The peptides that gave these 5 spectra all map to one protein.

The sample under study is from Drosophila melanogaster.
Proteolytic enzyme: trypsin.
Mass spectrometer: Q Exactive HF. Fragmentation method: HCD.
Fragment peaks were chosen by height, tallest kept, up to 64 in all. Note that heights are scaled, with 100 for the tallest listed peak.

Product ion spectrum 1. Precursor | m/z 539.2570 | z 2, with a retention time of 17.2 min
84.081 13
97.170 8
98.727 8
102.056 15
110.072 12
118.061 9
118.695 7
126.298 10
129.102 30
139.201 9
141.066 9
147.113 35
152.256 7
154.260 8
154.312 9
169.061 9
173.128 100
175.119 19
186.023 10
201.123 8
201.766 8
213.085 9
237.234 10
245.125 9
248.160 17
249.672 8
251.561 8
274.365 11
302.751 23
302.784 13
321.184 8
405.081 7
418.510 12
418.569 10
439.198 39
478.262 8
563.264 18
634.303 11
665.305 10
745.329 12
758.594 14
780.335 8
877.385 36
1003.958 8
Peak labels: 147.113: y1 +K | 248.160: y2 +T | 665.305: y6 | 780.335: y7 +D | 877.385: y8 +P | 439.198: y8++ | 201.123: b2 +TV | 129.102: y1-H2O | 173.128: a2 | 84.081: immonium K-NH3 | 102.056: immonium E
Putative peptide: TVPDNSSETK
Certainty: confident

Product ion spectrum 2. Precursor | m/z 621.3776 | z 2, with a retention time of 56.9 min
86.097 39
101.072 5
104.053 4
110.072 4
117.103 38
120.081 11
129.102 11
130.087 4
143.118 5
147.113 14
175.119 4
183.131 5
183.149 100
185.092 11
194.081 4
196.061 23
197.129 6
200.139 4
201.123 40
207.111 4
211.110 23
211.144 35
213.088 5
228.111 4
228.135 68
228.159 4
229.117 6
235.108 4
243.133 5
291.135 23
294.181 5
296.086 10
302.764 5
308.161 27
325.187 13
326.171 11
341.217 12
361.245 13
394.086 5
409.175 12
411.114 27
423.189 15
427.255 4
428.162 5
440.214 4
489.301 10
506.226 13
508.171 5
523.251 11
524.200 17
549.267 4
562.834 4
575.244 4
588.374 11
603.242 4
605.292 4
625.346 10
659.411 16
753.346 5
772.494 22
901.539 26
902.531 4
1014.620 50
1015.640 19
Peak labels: 147.113: y1 +K | 361.245: y3 +TL | 489.301: y4 +Q | 588.374: y5 +V | 659.411: y6 +A | 772.494: y7 +L | 901.539: y8 +E | 1014.620: y9 +L | 228.135: b2 +VQ | 341.217: b3 +L | 129.102: y1-H2O | 130.087: y1-NH3 | 562.834: y10-H2O++ | 211.110: b2-NH3 | 200.139: a2 | 427.255: int(LELA) | 86.097: immonium L/I | 101.072: immonium Q
Putative peptide: VQLELAVQTLK
Certainty: confident

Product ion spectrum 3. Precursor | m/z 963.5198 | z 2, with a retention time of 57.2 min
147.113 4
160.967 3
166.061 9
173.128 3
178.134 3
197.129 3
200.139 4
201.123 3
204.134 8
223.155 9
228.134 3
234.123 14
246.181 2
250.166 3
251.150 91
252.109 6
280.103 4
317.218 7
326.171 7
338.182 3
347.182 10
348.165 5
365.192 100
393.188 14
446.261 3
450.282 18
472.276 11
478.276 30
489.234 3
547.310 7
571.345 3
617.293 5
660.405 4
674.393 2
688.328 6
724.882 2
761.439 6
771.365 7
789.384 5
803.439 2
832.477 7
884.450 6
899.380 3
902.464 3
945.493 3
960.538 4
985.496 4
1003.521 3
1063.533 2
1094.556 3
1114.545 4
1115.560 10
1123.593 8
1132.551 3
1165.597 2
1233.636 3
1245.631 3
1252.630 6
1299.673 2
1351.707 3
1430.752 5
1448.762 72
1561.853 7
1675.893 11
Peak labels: 147.113: y1 +K | 204.134: y2 +G | 317.218: y3 +L | 446.261: y4 +E | 547.310: y5 +T | 761.439: y7 +TL | 832.477: y8 +A | 960.538: y9 +Q | 1123.593: y10 +Y | 1252.630: y11 +E | 1351.707: y12 +V | 1448.762: y13 +P | 724.882: y13++ | 1561.853: y14 +I | 1675.893: y15 +N | 251.150: b2 +LH | 365.192: b3 +N | 478.276: b4 +I | 674.393: b6 +PV | 803.439: b7 +E | 1094.556: b9 +YQ | 1165.597: b10 +A | 1430.752: y13-H2O | 347.182: b3-H2O | 348.165: b3-NH3 | 223.155: a2 | 450.282: a4 | 197.129: int(PV) | 200.139: int(NI-CO) | 228.134: int(NI) | 252.109: int(HN) | 326.171: int(PVE) | 489.234: int(PVEY) | 617.293: int(PVEYQ) | 688.328: int(PVEYQA)
Putative peptide: LHNIPVEYQATLTELGK
Certainty: confident

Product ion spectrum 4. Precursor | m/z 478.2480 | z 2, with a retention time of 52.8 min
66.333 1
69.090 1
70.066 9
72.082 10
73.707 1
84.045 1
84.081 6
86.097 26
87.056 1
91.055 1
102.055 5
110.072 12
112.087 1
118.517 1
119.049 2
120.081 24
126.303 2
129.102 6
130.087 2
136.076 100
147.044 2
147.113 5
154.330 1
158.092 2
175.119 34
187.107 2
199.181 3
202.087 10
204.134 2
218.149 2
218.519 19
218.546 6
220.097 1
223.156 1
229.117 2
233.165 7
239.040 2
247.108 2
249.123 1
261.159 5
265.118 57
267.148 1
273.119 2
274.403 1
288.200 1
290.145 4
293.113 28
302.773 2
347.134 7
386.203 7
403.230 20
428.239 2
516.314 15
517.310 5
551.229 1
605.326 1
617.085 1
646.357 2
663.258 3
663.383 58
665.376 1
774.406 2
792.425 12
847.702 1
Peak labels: 175.119: y1 +R | 290.145: y2 +D | 403.230: y3 +L | 516.314: y4 +I | 663.383: y5 +F | 792.425: y6 +E | 293.113: b2 +YE | 158.092: y1-NH3 | 273.119: y2-NH3 | 386.203: y3-NH3 | 646.357: y5-NH3 | 265.118: a2 | 229.117: int(LD) | 233.165: int(FI-CO) | 261.159: int(FI) | 84.045: immonium E-H2O | 86.097: immonium L/I | 102.055: immonium E | 112.087: immonium R-NH3 | 120.081: immonium F | 136.076: immonium Y
Putative peptide: YEFILDR
Certainty: confident

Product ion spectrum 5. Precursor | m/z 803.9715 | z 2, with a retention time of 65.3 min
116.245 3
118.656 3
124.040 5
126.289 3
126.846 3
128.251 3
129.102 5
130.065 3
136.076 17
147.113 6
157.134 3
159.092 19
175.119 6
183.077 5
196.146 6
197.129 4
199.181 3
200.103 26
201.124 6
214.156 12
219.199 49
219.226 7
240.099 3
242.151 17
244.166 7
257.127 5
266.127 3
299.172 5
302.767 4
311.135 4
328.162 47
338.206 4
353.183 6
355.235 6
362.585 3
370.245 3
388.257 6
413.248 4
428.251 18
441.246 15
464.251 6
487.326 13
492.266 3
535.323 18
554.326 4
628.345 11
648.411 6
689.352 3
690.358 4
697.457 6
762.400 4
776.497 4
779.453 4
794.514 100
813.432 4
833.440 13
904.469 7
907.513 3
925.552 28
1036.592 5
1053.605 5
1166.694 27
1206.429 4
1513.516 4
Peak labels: 147.113: y1 +K | 388.257: y3 +QI | 487.326: y4 +V | 697.457: y6 +PI | 794.514: y7 +P | 925.552: y8 +M | 1053.605: y9 +Q | 1166.694: y10 +L | 200.103: b2 +AQ | 328.162: b3 +Q | 441.246: b4 +I | 554.326: b5 +L | 813.432: b7 +QM | 129.102: y1-H2O | 370.245: y3-H2O | 1036.592: y9-NH3 | 183.077: b2-NH3 | 311.135: b3-NH3 | 413.248: a4 | 214.156: int(QI-CO) | 242.151: int(QI) | 257.127: int(QQ) | 355.235: int(QIL) | 535.323: int(PPIVQ) | 648.411: int(PPIVQI)
Putative peptide: AQQILQMPPIVQIK
Certainty: confident

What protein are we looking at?
GH07821p (mRpS22, Q9VAY9).

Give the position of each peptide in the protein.
TVPDNSSETK (68-77), AQQILQMPPIVQIK (95-108), YEFILDR (198-204), LHNIPVEYQATLTELGK (281-297), VQLELAVQTLK (361-371).

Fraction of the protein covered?
Coverage by residue: 59 of 393 (15%).